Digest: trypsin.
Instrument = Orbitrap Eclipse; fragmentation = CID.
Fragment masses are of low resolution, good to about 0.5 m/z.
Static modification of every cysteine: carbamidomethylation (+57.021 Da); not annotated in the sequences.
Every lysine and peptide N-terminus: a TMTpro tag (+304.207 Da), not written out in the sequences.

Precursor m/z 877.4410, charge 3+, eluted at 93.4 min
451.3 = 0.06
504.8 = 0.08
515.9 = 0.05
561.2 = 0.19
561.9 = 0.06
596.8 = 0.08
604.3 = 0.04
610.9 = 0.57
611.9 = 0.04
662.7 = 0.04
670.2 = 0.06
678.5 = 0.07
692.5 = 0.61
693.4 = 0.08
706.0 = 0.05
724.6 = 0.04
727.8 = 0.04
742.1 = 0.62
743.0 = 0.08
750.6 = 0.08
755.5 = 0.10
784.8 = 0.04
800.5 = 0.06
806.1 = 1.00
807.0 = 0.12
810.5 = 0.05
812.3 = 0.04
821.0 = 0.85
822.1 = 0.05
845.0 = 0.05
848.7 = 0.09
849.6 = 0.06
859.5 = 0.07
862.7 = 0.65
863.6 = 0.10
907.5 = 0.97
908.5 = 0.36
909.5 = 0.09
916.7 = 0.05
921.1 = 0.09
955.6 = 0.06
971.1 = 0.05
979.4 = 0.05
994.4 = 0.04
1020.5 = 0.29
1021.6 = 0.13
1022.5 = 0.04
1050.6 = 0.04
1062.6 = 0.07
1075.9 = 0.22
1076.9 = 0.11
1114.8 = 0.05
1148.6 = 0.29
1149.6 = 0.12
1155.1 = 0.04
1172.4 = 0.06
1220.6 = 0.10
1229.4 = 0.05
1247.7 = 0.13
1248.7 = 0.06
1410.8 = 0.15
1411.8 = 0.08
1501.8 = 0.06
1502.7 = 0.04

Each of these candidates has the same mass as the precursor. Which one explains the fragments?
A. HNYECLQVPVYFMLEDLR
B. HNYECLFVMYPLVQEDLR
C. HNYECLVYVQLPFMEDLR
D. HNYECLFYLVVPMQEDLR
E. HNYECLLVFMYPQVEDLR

C; HNYECLVYVQLPFMEDLR.

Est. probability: 0.99
Fragment annotation:
mz,ion
504.8,b5++
561.2,b6++
610.9,b7++
692.5,b8++
706.0,y11++
742.1,b9++
755.5,y12++
806.1,b10++
810.5,y6
862.7,b11++
907.5,y7
908.5,y7 13C
1020.5,y8
1021.6,y8 13C
1114.8,b15++
1148.6,y9
1149.6,y9 13C
1220.6,b7
1247.7,y10
1248.7,y10 13C
1410.8,y11
1411.8,y11 13C